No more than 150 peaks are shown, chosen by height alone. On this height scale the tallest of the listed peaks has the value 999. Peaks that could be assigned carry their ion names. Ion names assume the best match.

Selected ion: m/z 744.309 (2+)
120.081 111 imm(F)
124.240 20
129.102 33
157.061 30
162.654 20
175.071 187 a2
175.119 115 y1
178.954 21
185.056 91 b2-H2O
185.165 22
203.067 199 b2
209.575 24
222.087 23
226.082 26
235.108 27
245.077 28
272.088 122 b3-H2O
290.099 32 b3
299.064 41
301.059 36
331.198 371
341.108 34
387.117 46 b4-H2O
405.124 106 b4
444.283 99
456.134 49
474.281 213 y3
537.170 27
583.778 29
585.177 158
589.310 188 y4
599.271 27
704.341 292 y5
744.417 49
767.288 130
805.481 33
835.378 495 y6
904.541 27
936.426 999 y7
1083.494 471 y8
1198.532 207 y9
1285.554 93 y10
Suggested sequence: DSSDFTMDDWIR (near certain, 99%)
Modified residues: none; Chemical formula: C63H90N16O24S; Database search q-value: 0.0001; Source protein: asparaginase (LOC113503173, A0A7E5WJA0); Position in protein: 85-96

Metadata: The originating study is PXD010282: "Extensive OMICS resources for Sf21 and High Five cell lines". The study covers Spodoptera frugiperda and Trichoplusia ni. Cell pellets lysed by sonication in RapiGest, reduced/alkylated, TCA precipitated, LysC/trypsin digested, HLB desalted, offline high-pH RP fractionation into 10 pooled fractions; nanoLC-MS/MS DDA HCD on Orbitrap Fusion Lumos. Conditions of this sample: strain: High Five; material: cells; extract: tryptic peptides, high pH reversed-phase prefractionated; method: MaxQuant Andromeda peak list, HCD FTMS. Proteins were subjected to digestion with trypsin. Processing: isotope clusters collapsed and converted to charge 1; other peaks left as measured.